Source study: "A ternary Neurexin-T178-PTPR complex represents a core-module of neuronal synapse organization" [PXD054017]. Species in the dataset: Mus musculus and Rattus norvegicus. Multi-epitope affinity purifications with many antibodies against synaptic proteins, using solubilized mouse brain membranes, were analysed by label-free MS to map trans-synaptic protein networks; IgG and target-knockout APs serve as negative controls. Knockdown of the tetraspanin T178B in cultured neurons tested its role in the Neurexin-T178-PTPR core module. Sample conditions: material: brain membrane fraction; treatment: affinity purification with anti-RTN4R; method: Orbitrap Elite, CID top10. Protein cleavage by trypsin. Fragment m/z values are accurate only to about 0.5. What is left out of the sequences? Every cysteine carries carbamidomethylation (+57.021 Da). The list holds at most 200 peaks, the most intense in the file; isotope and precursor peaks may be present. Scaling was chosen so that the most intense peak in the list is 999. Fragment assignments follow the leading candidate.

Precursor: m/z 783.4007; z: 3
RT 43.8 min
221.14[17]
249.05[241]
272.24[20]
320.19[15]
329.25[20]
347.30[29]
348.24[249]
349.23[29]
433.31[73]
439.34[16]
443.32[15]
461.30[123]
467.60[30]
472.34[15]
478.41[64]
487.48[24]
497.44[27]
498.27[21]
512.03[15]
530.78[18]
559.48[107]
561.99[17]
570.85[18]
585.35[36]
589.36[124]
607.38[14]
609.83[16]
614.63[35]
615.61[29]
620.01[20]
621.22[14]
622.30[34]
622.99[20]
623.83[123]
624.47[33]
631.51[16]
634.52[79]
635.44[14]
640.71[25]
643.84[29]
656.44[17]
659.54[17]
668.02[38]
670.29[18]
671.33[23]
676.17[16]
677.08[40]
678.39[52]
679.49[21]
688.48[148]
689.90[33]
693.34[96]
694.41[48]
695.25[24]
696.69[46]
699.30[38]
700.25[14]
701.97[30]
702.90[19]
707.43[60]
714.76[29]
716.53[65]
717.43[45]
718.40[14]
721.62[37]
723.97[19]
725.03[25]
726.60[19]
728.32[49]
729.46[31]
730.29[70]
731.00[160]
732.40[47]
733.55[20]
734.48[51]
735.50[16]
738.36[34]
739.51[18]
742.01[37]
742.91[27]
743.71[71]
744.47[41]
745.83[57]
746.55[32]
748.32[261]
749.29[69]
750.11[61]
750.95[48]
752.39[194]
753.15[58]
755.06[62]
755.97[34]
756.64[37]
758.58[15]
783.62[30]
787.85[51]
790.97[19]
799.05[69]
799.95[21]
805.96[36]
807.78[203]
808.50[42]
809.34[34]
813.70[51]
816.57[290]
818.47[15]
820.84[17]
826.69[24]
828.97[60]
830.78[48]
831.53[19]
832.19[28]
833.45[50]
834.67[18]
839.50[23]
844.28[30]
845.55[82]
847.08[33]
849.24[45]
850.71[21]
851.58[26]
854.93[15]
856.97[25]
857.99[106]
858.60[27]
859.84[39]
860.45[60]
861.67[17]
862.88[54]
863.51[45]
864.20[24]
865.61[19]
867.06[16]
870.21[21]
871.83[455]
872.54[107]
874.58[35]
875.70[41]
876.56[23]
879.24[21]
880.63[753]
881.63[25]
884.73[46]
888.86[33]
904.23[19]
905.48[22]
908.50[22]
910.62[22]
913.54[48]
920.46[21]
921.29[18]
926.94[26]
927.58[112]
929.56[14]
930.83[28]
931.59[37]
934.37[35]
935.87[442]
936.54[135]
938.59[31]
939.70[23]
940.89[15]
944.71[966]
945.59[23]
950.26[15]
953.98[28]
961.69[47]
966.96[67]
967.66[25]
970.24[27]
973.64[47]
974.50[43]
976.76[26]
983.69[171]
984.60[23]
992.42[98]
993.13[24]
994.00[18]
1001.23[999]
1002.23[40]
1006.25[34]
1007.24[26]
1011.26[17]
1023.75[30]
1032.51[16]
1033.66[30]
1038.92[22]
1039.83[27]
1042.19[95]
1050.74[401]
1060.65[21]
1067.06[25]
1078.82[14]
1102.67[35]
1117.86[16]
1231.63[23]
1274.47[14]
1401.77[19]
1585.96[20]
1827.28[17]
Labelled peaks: 634.52 = y5 | 833.45 = y7 +AQ | 961.69 = y8 +Q | 559.48 = y9²⁺ +R | 623.83 = y10²⁺ +E | 688.48 = y11²⁺ +E | 752.39 = y12²⁺ +Q | 880.63 = y14²⁺ +QQ | 944.71 = y15²⁺ +Q | 1001.23 = y16²⁺ +L | 1050.74 = y17²⁺ +V | 249.05 = b2 +[Gln->pyro-Glu]-QH | 348.24 = b3 +V | 461.30 = b4 +L | 589.36 = b5 +Q | 845.55 = b7 +QQ | 973.64 = b8 +Q | 1102.67 = b9 +E | 1231.63 = b10 +E | 857.99 = b14²⁺ | 807.78 = y13-H2O²⁺ or y13-NH3²⁺ | 816.57 = y13²⁺ or y7-NH3 | 871.83 = y14-H2O²⁺ or y14-NH3²⁺ | 935.87 = y15-H2O²⁺ or y15-NH3²⁺ | 992.42 = y16-H2O²⁺ or y16-NH3²⁺ | 635.44 = y5 isotope
Interpretation: [Gln->pyro-Glu]-QHVLQQQQEERQAQFALQR
Certainty: 0.99
Close rivals: none close
Mods: cyclisation to pyroglutamate on the N-terminus | Chemical formula: C100H158N34O32 | Theoretical neutral mass: 2347.1781 Da | Precursor mass error: +0.9 ppm | Explained intensity: 51% | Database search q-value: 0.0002 | Source protein: Protein bassoon (Bsn, O88737) | Position in protein: 2432-2450 | Order taken from the database: Q1-H2, A13-Q14, F15-R19